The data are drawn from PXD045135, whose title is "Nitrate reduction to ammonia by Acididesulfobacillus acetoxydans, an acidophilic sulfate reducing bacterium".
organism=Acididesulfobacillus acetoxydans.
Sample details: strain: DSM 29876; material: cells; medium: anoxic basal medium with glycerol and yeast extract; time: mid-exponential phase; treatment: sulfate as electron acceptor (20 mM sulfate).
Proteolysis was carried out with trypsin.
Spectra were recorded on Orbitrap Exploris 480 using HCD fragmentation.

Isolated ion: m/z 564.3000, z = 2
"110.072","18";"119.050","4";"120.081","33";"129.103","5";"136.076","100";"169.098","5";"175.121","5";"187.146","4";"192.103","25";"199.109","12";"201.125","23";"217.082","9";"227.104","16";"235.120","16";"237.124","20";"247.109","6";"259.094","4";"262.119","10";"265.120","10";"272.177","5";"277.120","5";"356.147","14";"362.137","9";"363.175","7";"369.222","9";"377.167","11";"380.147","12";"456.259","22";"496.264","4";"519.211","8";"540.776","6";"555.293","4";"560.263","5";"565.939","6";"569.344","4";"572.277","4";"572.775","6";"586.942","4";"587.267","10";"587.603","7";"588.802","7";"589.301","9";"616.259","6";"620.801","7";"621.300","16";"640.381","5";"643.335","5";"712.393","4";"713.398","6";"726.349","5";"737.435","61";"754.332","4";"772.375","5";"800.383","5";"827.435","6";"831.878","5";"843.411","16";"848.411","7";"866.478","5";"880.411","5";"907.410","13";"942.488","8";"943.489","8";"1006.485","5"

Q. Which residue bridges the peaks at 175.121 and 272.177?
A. Gap of 97.056 observed, consistent with residue mass 97.053 for proline (P).

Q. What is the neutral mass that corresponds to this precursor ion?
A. In daltons, 1126.585, from (m/z − 1.00728) × 2.

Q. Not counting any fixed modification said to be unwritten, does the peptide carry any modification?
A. No, there is none to report.

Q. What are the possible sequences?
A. GGFEPALPSPR
Estimated probability: 0.99

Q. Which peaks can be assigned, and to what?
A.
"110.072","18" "none";"119.050","4" "none";"120.081","33" "imm F";"129.103","5" "none";"136.076","100" "none";"169.098","5" "none";"175.121","5" "y1";"187.146","4" "none";"192.103","25" "none";"199.109","12" "none";"201.125","23" "none";"217.082","9" "none";"227.104","16" "none";"235.120","16" "none";"237.124","20" "none";"247.109","6" "none";"259.094","4" "none";"262.119","10" "b3";"265.120","10" "none";"272.177","5" "y2";"277.120","5" "none";"356.147","14" "none";"362.137","9" "none";"363.175","7" "none";"369.222","9" "y7++";"377.167","11" "none";"380.147","12" "none";"456.259","22" "y4";"496.264","4" "none";"519.211","8" "none";"540.776","6" "none";"555.293","4" "precursor-H2O++";"560.263","5" "none";"565.939","6" "none";"569.344","4" "y5";"572.277","4" "none";"572.775","6" "none";"586.942","4" "none";"587.267","10" "none";"587.603","7" "none";"588.802","7" "none";"589.301","9" "none";"616.259","6" "none";"620.801","7" "none";"621.300","16" "none";"640.381","5" "y6";"643.335","5" "none";"712.393","4" "none";"713.398","6" "none";"726.349","5" "none";"737.435","61" "y7";"754.332","4" "none";"772.375","5" "none";"800.383","5" "none";"827.435","6" "none";"831.878","5" "none";"843.411","16" "none";"848.411","7" "none";"866.478","5" "y8";"880.411","5" "none";"907.410","13" "none";"942.488","8" "none";"943.489","8" "none";"1006.485","5" "none"
Looks chimeric with: YTDLPEEYPHVAEFHTM(ox)R/4 at m/z 563.51, with b2 265.120, b3 380.147, y4 560.263, y7 907.410, y8 1006.485